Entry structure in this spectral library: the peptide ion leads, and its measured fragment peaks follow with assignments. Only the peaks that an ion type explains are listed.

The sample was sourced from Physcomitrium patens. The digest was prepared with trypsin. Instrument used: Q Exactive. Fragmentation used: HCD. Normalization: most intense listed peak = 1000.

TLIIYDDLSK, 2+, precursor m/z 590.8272
187.144 ... 1000 = a2+ | 215.139 ... 528 = b2+ | 966.503 ... 260 = y8+
740.348 ... 216 = y6+ | 136.076 ... 208 = immonium Y | 853.428 ... 185 = y7+
462.254 ... 155 = y4+ | 234.144 ... 107 = y2+
Certainty: near certain, 99%

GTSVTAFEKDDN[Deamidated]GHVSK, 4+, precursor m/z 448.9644
120.081 ... 1000 = immonium F | 131.082 ... 794 = a2+ | 129.102 ... 767 = y1-H2O+
638.798 ... 517 = y11++ | 724.832 ... 427 = y13++ | 159.076 ... 403 = b2+
234.144 ... 360 = y2+ | 110.072 ... 326 = immonium H | 426.201 ... 296 = y11+++
674.303 ... 228 = y12++ | 141.066 ... 190 = b2-H2O+ | 872.369 ... 184 = y8+
556.255 ... 175 = y10-H2O++ | 642.330 ... 173 = y6+ | 130.086 ... 162 = y1-NH3+
147.112 ... 162 = y1+ | 333.214 ... 161 = y3+ | 527.293 ... 147 = y5+
630.290 ... 130 = y11-NH3++
Certainty: near certain, 98%